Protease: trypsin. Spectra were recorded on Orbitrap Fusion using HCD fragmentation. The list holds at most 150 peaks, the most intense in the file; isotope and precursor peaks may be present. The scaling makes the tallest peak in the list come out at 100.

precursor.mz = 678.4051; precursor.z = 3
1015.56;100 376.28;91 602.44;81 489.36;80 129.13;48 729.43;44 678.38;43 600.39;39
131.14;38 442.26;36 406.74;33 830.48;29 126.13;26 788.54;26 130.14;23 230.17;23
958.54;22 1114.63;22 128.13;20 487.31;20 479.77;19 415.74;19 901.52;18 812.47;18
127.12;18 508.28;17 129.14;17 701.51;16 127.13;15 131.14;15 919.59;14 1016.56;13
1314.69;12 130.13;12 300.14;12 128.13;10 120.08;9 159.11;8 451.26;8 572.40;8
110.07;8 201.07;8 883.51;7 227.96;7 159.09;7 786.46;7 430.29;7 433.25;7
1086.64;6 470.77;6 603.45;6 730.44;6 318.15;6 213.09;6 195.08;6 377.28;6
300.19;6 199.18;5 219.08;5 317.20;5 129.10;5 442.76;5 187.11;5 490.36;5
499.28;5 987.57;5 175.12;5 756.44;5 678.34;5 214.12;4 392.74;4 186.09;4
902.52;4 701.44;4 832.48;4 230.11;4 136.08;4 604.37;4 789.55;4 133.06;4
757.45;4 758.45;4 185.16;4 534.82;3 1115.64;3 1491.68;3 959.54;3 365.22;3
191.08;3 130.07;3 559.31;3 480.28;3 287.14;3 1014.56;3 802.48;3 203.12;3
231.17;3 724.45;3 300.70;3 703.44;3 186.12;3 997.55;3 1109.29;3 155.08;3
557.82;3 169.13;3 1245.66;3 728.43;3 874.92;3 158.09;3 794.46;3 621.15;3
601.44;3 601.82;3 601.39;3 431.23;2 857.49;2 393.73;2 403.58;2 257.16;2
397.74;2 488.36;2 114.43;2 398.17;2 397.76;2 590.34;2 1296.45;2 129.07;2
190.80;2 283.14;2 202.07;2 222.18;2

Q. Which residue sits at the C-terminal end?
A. Residue: lysine (K).

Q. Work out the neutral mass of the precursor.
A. 2032.193 Da, which is the difference m/z − 1.00728 multiplied by 3.

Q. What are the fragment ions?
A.
m/z 376.28: y1
m/z 489.36: y2
m/z 602.44: y3
m/z 701.51: y4
m/z 788.54: y5
m/z 919.59: y6
m/z 317.20: b1
m/z 430.29: b2
m/z 487.31: b3
m/z 600.39: b4
m/z 729.43: b5
m/z 830.48: b6
m/z 901.52: b7
m/z 958.54: b8
m/z 1015.56: b9
m/z 1114.63: b10
m/z 1245.66: b11
m/z 812.47: b6-18
m/z 883.51: b7-18
m/z 997.55: b9-18
m/z 1314.69: b12-18
m/z 572.40: a4
m/z 701.44: a5
m/z 802.48: a6
m/z 987.57: a9
m/z 1086.64: a10
m/z 129.07: int(AG)
m/z 159.11: int(SV-28)
m/z 186.09: int(AGG)
m/z 187.11: int(SV)
m/z 191.08: int(MS-28)
m/z 201.07: int(MS-18)
m/z 214.12: int(GGV)
m/z 219.08: int(MS)
m/z 230.11: int(TAG)
m/z 287.14: int(TAGG)
m/z 300.14: int(VMS-18)
m/z 300.19: int(SVL)
m/z 318.15: int(VMS)
m/z 431.23: int(MSVL)
m/z 230.17: whole tag
m/z 126.13: reporter ion
m/z 127.12: reporter ion
m/z 127.13: reporter ion
m/z 128.13: reporter ion
m/z 128.13: reporter ion
m/z 129.13: reporter ion
m/z 129.14: reporter ion
m/z 130.13: reporter ion
m/z 130.14: reporter ion
m/z 131.14: reporter ion
m/z 131.14: reporter ion
m/z 202.07: int(MS-18) 13C
m/z 231.17: whole tag 13C
m/z 377.28: y1 13C
m/z 490.36: y2 13C
m/z 601.39: b4 13C
m/z 603.45: y3 13C
m/z 730.44: b5 13C
m/z 789.55: y5 13C
m/z 902.52: b7 13C
m/z 959.54: b8 13C
m/z 1016.56: b9 13C
m/z 1115.64: b10 13C

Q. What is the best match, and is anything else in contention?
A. (tmt)-SLGIETAGGVMSVLIK(tmt) - 99%

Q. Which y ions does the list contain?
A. y1, y2, y3, y4, y5 and y6.

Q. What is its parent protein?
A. Heat shock 70 kDa protein cognate 4 (Hsc70-4, P11147), residues 400 to 415.

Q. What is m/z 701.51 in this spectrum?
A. m/z 701.51 corresponds to y4, i.e. the last 4 residues (VLIK), charge 1+.

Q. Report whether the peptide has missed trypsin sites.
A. It has none.